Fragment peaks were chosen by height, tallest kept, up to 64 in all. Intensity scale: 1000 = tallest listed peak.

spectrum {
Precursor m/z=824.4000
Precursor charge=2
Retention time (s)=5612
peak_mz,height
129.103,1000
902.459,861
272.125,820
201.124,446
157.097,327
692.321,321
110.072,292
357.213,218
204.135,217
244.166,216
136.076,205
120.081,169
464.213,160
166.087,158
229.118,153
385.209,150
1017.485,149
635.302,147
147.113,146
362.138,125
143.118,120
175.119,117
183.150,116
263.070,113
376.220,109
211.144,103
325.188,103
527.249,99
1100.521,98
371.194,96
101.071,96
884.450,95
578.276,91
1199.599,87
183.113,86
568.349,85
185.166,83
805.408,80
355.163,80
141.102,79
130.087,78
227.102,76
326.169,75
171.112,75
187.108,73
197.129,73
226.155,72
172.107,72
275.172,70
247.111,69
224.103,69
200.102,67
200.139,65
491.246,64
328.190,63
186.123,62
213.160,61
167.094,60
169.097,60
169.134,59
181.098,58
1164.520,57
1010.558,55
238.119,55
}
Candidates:
1) GVDIVM(+15.99)DPLGGSDTAKG (prob. 0.99)
Modifications: oxidation on M6 | Chemical formula: C68H114N18O27S | Theoretical neutral mass: 1646.7822 Da | Share of listed intensity explained: 70% | Backbone bonds with an ion: 14 of 16 | Observed mass: 1646.785 Da
Peak labels: y2 at 204.135, y3 at 275.172, y4 at 376.220, y5 at 491.246, y6 at 578.276, y7 at 635.302, y8 at 692.321, y9 at 805.408, y10 at 902.459, y11 at 1017.485, y12 at 1164.520, b2 at 157.097, b3 at 272.125, b4 at 385.209, y2-H2O at 186.123, y2-NH3 at 187.108, y10-H2O at 884.450, y12-CH4SO at 1100.521, y13-CH4SO at 1199.599, a2 at 129.103, a4 at 357.213, internal LG-CO at 143.118, internal LG at 171.112, internal PL-CO at 183.150, internal IV-CO at 185.166, internal AK at 200.139, internal DI-CO at 201.124, internal PL at 211.144, internal IV at 213.160, internal DI at 229.118, internal VM(+15.99) at 247.111, internal M(+15.99)D at 263.070, internal PLGG at 325.188, internal DPL at 326.169, internal VM(+15.99)D at 362.138, internal PLGGSD at 527.249

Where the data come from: The biological source of the sample is Homo sapiens. The method of fragmentation was HCD.